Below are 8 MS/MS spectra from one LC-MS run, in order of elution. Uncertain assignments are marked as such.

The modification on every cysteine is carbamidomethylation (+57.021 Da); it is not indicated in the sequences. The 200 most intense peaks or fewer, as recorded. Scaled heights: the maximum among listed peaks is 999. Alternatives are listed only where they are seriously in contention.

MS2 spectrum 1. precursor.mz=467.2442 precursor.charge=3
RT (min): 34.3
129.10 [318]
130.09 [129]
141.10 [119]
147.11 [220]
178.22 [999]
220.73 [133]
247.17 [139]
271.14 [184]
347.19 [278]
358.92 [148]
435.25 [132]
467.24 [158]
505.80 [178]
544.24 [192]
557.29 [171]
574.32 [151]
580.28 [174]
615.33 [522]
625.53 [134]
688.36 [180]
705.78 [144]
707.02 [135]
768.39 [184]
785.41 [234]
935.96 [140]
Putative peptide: VK[GG]DASPNQVAEK (90%)
Assigned peaks: 129.10 (y1-H2O), 130.09 (y1-NH3), 147.11 (y1), 347.19 (y3), 467.24 (p³⁺), 557.29 (y5-NH3), 574.32 (y5), 688.36 (y6), 768.39 (y7-NH3), 785.41 (y7)

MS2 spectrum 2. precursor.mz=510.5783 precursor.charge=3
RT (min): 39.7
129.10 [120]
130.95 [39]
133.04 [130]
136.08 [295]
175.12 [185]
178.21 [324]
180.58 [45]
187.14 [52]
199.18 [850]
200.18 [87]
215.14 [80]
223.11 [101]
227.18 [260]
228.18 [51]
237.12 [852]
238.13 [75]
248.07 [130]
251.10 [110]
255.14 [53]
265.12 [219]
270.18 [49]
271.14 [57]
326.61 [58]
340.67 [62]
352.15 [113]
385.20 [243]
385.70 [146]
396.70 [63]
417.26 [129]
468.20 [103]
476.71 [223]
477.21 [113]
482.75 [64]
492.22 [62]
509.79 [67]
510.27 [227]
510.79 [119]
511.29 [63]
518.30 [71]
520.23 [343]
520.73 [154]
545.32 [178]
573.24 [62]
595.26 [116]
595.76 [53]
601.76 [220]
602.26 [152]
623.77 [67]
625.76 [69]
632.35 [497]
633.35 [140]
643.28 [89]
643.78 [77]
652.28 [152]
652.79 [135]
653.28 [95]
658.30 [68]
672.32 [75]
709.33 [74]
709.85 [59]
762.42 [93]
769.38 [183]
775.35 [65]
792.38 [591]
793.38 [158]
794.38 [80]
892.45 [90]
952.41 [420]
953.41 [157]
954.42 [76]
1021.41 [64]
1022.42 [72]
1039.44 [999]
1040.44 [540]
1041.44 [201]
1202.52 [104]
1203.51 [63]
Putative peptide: ILTYSCCSQK[GG]R (99%)
Assigned peaks: 133.04 (C(cam) immonium), 136.08 (Y immonium), 175.12 (y1), 187.14 (int(LT-CO)), 199.18 (a2), 200.18 (a2 iso1), 215.14 (int(LT)), 223.11 (int(YS-CO)), 227.18 (b2), 228.18 (b2 iso1), 237.12 (int(TY-CO)), 238.13 (int(TY-CO) iso1), 248.07 (int(SC)), 251.10 (int(YS)), 265.12 (int(TY)), 352.15 (int(TYS)), 396.70 (y5²⁺), 417.26 (y2), 468.20 (y6-NH3²⁺), 476.71 (y6²⁺), 477.21 (y6²⁺ iso1), 520.23 (y7²⁺), 520.73 (y7²⁺ iso1), 545.32 (y3), 601.76 (y8²⁺), 602.26 (y8²⁺ iso1), 632.35 (y4), 633.35 (y4 iso1), 643.28 (y9-H2O²⁺), 643.78 (y9-H2O²⁺ iso1), 652.28 (y9²⁺), 652.79 (y9²⁺ iso1), 653.28 (y9²⁺ iso2), 775.35 (y5-NH3), 792.38 (y5), 793.38 (y5 iso1), 794.38 (y5 iso2), 952.41 (y6), 953.41 (y6 iso1), 954.42 (y6 iso2), 1022.42 (y7-NH3), 1039.44 (y7), 1040.44 (y7 iso1), 1041.44 (y7 iso2), 1202.52 (y8), 1203.51 (y8 iso1)

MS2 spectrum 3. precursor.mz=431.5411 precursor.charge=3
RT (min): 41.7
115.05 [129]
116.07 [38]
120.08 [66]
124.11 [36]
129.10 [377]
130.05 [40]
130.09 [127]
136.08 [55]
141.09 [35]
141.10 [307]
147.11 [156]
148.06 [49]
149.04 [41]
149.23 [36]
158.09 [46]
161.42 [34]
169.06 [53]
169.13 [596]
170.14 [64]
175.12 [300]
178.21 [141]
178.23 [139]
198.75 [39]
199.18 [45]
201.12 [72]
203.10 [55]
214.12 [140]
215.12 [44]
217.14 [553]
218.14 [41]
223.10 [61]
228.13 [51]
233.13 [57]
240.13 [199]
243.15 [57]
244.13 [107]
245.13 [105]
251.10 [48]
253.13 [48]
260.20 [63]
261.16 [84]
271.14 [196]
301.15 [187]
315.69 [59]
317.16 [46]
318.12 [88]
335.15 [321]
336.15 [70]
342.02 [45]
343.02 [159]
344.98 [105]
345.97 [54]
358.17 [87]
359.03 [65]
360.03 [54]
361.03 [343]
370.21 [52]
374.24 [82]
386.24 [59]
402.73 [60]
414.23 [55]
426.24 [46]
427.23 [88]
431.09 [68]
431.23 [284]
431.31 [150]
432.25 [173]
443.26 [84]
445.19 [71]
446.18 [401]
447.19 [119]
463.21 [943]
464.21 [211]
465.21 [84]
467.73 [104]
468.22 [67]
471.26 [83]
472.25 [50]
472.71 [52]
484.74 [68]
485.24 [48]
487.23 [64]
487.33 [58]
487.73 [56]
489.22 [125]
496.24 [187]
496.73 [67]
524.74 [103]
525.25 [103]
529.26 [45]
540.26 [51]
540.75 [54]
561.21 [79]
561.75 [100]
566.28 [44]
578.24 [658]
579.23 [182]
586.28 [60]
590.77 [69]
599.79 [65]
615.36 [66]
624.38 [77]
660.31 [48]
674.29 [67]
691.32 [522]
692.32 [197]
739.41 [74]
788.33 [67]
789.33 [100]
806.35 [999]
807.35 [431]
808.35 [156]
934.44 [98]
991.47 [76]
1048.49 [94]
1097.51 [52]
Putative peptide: IMK[GG]DLDQCR (99%)
Assigned peaks: 158.09 (y1-NH3), 175.12 (y1), 217.14 (a2), 218.14 (a2 iso1), 318.12 (y2-NH3), 335.15 (y2), 336.15 (y2 iso1), 358.17 (int(K[GG]D)), 446.18 (y3-NH3), 447.19 (y3-NH3 iso1), 463.21 (y3), 464.21 (y3 iso1), 489.22 (int(MK[GG]D)), 524.74 (y7²⁺), 561.21 (y4-NH3), 578.24 (y4), 579.23 (y4 iso1), 586.28 (int(K[GG]DLD)), 674.29 (y5-NH3), 691.32 (y5), 692.32 (y5 iso1), 788.33 (y6-H2O), 789.33 (y6-NH3), 806.35 (y6), 807.35 (y6 iso1), 808.35 (y6 iso2), 1048.49 (y7)

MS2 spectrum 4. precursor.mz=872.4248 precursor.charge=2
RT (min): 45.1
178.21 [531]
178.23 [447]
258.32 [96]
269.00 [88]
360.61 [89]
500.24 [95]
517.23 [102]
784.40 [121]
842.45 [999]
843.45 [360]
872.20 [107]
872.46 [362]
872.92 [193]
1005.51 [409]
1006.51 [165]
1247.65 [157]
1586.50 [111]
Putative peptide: [Gln->pyro-Glu]-QQEQK[GG]YPQGVASQR (90%)
Assigned peaks: 500.24 (b7²⁺), 842.45 (y8), 843.45 (y8 iso1), 1005.51 (y9), 1006.51 (y9 iso1), 1247.65 (y10)

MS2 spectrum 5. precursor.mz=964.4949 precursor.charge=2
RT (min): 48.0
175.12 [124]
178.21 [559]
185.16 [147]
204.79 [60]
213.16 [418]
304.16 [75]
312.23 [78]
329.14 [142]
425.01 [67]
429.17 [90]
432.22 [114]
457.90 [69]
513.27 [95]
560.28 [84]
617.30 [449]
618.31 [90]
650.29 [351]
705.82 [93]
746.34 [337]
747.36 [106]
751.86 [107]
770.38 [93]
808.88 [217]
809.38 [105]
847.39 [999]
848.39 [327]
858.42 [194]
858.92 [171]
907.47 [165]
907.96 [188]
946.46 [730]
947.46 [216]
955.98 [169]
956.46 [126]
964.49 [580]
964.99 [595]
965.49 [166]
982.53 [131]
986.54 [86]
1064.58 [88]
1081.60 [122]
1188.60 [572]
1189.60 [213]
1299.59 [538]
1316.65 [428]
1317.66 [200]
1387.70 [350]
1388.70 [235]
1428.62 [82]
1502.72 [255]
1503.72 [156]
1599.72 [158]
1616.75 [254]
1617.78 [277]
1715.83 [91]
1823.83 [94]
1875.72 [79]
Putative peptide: VLVNDAQK[GG]VTEGQQER (99%)
Assigned peaks: 175.12 (y1), 185.16 (a2), 213.16 (b2), 304.16 (y2), 312.23 (b3), 429.17 (int(NDAQ)), 432.22 (y3), 560.28 (y4), 617.30 (y5), 618.31 (y5 iso1), 746.34 (y6), 751.86 (y12²⁺), 808.88 (y13²⁺), 809.38 (y13²⁺ iso1), 847.39 (y7), 848.39 (y7 iso1), 858.42 (y14²⁺), 858.92 (y14²⁺ iso1), 946.46 (y8), 947.46 (y8 iso1), 955.98 (p-NH3²⁺), 964.49 (p²⁺), 964.99 (p²⁺ iso1), 965.49 (p²⁺ iso2), 982.53 (b8), 1064.58 (b9-NH3), 1081.60 (b9), 1188.60 (y9), 1189.60 (y9 iso1), 1316.65 (y10), 1317.66 (y10 iso1), 1387.70 (y11), 1388.70 (y11 iso1), 1502.72 (y12), 1503.72 (y12 iso1), 1599.72 (y13-NH3), 1616.75 (y13), 1715.83 (y14)

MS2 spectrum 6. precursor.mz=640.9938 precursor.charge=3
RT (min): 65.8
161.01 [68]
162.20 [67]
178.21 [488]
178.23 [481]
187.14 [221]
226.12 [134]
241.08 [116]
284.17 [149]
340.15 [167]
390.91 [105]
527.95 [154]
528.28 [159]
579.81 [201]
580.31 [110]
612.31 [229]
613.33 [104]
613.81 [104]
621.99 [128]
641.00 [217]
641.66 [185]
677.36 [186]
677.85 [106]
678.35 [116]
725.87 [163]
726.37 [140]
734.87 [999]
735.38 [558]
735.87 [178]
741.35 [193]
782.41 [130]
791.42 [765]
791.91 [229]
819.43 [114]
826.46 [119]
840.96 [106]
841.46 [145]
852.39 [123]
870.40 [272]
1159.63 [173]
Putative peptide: [Gln->pyro-Glu]-QEVIDKLK[GG]EEAEQHK (50%) or [Gln->pyro-Glu]-QEVIDK[GG]LKEEAEQHK (50%)
Too few site-determining ions to place the modification firmly.
Assigned peaks (top candidate): 241.08 (b2), 284.17 (y2), 340.15 (b3), 527.95 (y12³⁺), 528.28 (y12³⁺ iso1), 612.31 (y5), 641.00 (p³⁺), 677.36 (y10²⁺), 678.35 (b6-H2O), 725.87 (y11-H2O²⁺), 726.37 (y11-H2O²⁺ iso1), 734.87 (y11²⁺), 735.38 (y11²⁺ iso1), 741.35 (y6), 782.41 (y12-H2O²⁺), 791.42 (y12²⁺), 791.91 (y12²⁺ iso1), 840.96 (y13²⁺), 841.46 (y13²⁺ iso1), 852.39 (y7-H2O), 870.40 (y7)

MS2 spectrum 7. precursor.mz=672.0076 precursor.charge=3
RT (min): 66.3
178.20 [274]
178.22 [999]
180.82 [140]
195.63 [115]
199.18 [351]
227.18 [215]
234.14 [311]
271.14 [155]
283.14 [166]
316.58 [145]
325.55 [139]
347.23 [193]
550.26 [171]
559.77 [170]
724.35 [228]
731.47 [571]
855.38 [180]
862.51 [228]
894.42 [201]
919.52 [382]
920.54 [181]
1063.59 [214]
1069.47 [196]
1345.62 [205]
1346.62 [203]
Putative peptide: IIEAK[GG]YLDVMDAEHRP (90%)
Assigned peaks: 199.18 (a2), 227.18 (b2), 724.35 (y6), 855.38 (y7), 894.42 (y14²⁺), 1069.47 (y9), 1345.62 (y11), 1346.62 (y11 iso1)

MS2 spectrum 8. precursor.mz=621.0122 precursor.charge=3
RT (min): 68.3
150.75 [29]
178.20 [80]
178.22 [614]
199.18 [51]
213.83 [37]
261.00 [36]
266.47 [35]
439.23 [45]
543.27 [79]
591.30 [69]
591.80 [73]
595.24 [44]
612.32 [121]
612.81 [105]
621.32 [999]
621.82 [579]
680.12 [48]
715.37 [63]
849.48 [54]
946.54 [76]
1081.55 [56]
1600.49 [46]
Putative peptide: IPGGNIYISPLK[GG]SPYK (75%) or IPGGNIYISPLKSPYK[GG] (15%)
Too few site-determining ions to place the modification firmly.
Assigned peaks (top candidate): 439.23 (b5), 715.37 (b7), 849.48 (y6), 946.54 (y7)

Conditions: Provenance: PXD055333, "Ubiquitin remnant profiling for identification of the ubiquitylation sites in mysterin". Sample source (organism): Homo sapiens. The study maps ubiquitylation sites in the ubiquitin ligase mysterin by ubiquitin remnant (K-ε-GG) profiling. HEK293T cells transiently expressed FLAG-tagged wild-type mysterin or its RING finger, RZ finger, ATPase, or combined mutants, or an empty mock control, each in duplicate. Sample conditions: strain: HEK293T; material: cells; genotype: mysterin ATPase mutant (K2426A/K2775A) overexpression; extract: K-ε-GG ubiquitin remnant peptide enrichment. Proteolysis was carried out with trypsin. Recorded with HCD fragmentation (instrument: Orbitrap Fusion Lumos).